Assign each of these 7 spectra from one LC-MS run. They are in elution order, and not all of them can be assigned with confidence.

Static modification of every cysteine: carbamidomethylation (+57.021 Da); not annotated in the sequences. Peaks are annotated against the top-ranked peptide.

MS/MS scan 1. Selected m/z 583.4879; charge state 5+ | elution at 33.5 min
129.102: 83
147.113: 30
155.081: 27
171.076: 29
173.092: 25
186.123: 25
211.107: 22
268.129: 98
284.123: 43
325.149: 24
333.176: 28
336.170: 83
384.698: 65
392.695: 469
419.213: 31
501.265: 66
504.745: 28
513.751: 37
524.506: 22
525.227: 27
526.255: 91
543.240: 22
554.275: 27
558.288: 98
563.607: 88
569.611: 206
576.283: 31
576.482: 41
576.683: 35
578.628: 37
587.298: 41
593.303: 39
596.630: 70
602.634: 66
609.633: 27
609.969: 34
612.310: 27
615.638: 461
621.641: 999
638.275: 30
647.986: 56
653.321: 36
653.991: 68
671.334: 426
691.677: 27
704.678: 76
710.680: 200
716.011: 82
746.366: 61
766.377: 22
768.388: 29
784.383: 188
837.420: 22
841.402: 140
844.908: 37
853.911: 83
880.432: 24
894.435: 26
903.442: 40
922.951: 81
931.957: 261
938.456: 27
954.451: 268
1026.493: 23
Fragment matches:
147.113: y_1
333.176: y_3
501.265: y_5
558.288: y_6
671.334: y_7
336.170: y_7^2+
784.383: y_8
392.695: y_8^2+
841.402: y_9
954.451: y_10
526.255: b_6
1026.493: b_11
513.751: b_11^2+
853.911: b_18^2+
569.611: b_18^3+
903.442: b_19^2+
602.634: b_19^3+
931.957: b_20^2+
621.641: b_20^3+
653.991: b_21^3+
691.677: b_22^3+
710.680: b_23^3+
129.102: y_1-18
653.321: y_7-18
766.377: y_8-18
504.745: b_11-18^2+
844.908: b_18-18^2+
894.435: b_19-18^2+
922.951: b_20-18^2+
155.081: int(GP)
171.076: int(P(ox)G)
186.123: int(GK)
211.107: int(PP(ox))
268.129: int(GPP(ox))
284.123: int(P(ox)GP(ox))
325.149: int(GPP(ox)G)
525.227: int(P(ox)GPAGE)
Match: EGGKGPRGETGPAGRP(ox)GEVGPP(ox)GP(ox)P(ox)GPAGEK - 30%

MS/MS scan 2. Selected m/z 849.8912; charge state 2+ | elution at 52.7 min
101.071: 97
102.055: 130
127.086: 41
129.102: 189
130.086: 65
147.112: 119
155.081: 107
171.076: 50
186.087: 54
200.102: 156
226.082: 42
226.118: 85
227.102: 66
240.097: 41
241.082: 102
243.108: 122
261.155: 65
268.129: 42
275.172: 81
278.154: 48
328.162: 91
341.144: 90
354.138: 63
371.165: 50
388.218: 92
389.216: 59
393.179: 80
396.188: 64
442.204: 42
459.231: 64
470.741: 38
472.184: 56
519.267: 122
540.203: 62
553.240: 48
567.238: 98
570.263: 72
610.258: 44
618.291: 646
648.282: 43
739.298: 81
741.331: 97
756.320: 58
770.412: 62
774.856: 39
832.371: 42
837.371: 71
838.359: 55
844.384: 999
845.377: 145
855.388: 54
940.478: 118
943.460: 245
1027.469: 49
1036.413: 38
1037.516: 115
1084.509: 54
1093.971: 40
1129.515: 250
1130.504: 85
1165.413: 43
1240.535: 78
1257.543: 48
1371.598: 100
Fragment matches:
147.112: y_1
278.154: y_2
393.179: y_3
618.291: y_5
844.384: y_7
943.460: y_8
1129.515: y_10
200.102: b_2
328.162: b_3
442.204: b_4
570.263: b_5
756.320: b_7
855.388: b_8
129.102: y_1-18
130.086: y_1-17
1240.535: y_11-17
741.331: y_13-18^2+
553.240: b_5-17
610.258: b_6-17
739.298: b_7-17
837.371: b_8-18
838.359: b_8-17
186.087: int(QG)
226.118: int(PQ)
227.102: int(PE)
243.108: int(QN)
341.144: int(PQD)
371.165: int(QQN)
472.184: int(PQDM)
567.238: int(PEPQD)
101.071: immonium Q
102.055: immonium E
Match: AQQNQGEVPEPQDMK - 99%

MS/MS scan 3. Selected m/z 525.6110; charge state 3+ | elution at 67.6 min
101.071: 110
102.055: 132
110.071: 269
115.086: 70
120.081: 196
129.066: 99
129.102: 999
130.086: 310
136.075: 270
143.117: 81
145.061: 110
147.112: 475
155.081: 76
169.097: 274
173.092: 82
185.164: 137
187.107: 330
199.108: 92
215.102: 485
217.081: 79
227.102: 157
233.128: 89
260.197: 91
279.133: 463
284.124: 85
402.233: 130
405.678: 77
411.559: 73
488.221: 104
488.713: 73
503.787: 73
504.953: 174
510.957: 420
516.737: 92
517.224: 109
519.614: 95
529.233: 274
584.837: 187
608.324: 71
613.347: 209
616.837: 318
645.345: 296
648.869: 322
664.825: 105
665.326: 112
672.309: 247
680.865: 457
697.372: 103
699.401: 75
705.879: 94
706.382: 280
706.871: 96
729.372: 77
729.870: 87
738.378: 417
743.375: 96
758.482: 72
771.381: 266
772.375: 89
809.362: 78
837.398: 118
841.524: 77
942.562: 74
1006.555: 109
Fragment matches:
147.112: y_1
260.197: y_2
758.482: y_6
503.787: y_8^2+
616.837: y_10^2+
645.345: y_11^2+
680.865: y_12^2+
738.378: y_13^2+
215.102: b_2
129.102: y_1-18
130.086: y_1-17
841.524: y_7-64
584.837: y_10-64^2+
608.324: y_10-17^2+
613.347: y_11-64^2+
648.869: y_12-64^2+
706.382: y_13-64^2+
729.372: y_13-18^2+
729.870: y_13-17^2+
187.107: a_2
519.614: precursor-18^3+
284.124: int(GPE)
101.071: immonium Q
102.055: immonium E
Match: VDAGPETM(ox)TQRLLK - 99%

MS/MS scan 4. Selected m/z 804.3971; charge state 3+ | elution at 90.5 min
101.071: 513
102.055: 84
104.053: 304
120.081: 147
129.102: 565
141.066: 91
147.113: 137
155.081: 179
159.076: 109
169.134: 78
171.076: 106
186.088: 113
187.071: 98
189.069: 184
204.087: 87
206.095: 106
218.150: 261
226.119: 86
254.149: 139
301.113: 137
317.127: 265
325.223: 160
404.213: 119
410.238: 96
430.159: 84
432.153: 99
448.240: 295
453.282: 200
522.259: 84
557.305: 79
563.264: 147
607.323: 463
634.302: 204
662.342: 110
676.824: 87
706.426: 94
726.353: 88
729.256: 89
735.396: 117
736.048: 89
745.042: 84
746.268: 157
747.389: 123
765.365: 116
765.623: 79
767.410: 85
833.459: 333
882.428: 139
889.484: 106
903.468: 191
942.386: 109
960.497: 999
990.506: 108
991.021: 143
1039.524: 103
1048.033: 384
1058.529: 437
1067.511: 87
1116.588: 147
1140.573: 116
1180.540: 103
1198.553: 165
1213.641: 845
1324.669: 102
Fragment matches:
147.113: y_1
218.150: y_2
448.240: y_4
563.264: y_5
634.302: y_6
747.389: y_7
903.468: y_9
960.497: y_10
1116.588: y_12
1213.641: y_13
607.323: y_13^2+
735.396: y_15^2+
833.459: y_17^2+
1048.033: y_21^2+
1140.573: y_23^2+
189.069: b_2
317.127: b_3
432.153: b_4
746.268: b_7
942.386: b_9
1198.553: b_11
676.824: b_13^2+
726.353: b_14^2+
129.102: y_1-18
1324.669: y_14-17
662.342: y_14-18^2+
1039.524: y_21-17^2+
729.256: b_7-17
1180.540: b_11-18
155.081: int(PG)
159.076: int(AD-28)
186.088: int(GQ)
187.071: int(AD)
226.119: int(QP)
254.149: int(PGV)
301.113: int(GQN(deam))
325.223: int(PVK)
410.238: int(PGVGV)
430.159: int(N(deam)GQE)
453.282: int(PVKQ)
101.071: immonium Q
102.055: immonium E
104.053: immonium M
Match: MGQN(deam)GQEPVKQPGVGVGLADTEAK - 95%

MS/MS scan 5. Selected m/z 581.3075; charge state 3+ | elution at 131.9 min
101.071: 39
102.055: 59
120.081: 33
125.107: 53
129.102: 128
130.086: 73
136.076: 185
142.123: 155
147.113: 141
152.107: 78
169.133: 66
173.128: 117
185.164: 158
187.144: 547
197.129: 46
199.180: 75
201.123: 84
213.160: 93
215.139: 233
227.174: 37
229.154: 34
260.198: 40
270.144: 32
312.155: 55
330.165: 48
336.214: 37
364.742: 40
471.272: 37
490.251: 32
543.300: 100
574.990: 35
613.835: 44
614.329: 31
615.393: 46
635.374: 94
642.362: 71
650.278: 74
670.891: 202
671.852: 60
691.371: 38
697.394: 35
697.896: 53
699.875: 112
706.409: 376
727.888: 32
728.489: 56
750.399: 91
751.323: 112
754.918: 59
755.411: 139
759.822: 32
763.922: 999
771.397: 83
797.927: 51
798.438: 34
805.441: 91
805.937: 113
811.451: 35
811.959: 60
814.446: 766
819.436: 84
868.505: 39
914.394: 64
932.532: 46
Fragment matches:
147.113: y_1
260.198: y_2
471.272: y_8^2+
613.835: y_11^2+
727.888: y_13^2+
771.397: y_14^2+
201.123: b_2
129.102: y_1-18
130.086: y_1-17
270.144: b_3-18
173.128: a_2
136.076: immonium Y
Match: LSSLDGDLAGRYYALK - 85%

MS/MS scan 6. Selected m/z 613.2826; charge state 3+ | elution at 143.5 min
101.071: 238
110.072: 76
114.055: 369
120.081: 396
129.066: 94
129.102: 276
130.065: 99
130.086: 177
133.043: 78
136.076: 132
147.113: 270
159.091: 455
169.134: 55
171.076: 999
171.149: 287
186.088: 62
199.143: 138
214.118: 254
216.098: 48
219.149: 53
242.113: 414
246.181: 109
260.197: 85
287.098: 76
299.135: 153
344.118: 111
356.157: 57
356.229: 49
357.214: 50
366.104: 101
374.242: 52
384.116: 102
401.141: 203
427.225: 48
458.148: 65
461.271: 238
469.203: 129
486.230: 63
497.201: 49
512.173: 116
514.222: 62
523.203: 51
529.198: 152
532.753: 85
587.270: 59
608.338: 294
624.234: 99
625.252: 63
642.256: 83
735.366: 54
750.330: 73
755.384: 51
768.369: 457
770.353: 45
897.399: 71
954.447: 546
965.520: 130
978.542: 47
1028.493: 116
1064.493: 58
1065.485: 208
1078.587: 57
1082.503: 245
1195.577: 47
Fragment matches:
147.113: y_1
246.181: y_2
374.242: y_3
461.271: y_4
608.338: y_5
768.369: y_6
954.447: y_7
1082.503: y_8
129.102: y_1-18
130.086: y_1-17
356.229: y_3-18
357.214: y_3-17
1064.493: y_8-18
1065.485: y_8-17
532.753: y_8-18^2+
186.088: int(GAG)
287.098: int(GND)
344.118: int(GGND)
101.071: immonium Q
120.081: immonium F
133.043: immonium C(cam)
159.091: immonium W
Match: (carb)-AGAGGGNDIQWCFSQVK - 55%

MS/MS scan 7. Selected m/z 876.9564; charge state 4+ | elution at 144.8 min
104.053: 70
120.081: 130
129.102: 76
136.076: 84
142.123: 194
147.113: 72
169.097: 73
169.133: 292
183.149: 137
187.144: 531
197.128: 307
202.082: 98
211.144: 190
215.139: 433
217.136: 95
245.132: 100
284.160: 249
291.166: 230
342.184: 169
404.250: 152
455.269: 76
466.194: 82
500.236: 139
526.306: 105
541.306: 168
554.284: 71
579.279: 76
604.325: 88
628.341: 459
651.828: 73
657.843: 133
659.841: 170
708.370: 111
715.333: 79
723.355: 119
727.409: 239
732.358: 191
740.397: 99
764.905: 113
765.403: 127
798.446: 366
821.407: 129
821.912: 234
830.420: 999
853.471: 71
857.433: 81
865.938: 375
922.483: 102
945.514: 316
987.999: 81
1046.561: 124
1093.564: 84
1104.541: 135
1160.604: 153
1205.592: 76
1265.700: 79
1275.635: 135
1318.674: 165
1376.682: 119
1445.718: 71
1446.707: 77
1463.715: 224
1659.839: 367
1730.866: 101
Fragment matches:
147.113: y_1
291.166: y_3
404.250: y_4
541.306: y_5
628.341: y_6
727.409: y_7
798.446: y_8
945.514: y_9
1046.561: y_10
1160.604: y_11
1275.635: y_12
1376.682: y_13
1463.715: y_14
732.358: y_14^2+
1730.866: y_17
865.938: y_17^2+
987.999: y_19^2+
215.139: b_2
579.279: b_5
1318.674: b_11
659.841: b_11^2+
708.370: b_12^2+
764.905: b_13^2+
1659.839: b_14
922.483: b_16^2+
129.102: y_1-18
723.355: y_14-18^2+
821.407: y_16-18^2+
857.433: y_17-17^2+
197.128: b_2-18
284.160: b_3-18
821.912: b_14-17^2+
187.144: a_2
169.097: int(AP)
183.149: int(PL-28)
202.082: int(SN)
211.144: int(PL)
217.136: int(LM-28)
245.132: int(LM)
342.184: int(PLM)
455.269: int(PLMI)
466.194: int(TSNY)
500.236: int(PVSTD)
526.306: int(PLMIA)
104.053: immonium M
120.081: immonium F
136.076: immonium Y
765.403: b_13^2+ isotope
Match: ITSNYEVIRNQPLMIAPVSTDNTFAVSHLGSK at M+2 - 99%

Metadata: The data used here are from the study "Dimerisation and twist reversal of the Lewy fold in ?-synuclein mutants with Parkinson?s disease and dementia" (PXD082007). organism=Homo sapiens. Conditions of this sample: material: brain; extract: sarkosyl-insoluble fraction; method: label-free LC-MS/MS, Q Exactive Plus. The protease used was trypsin. The technique used to fragment the peptides was HCD.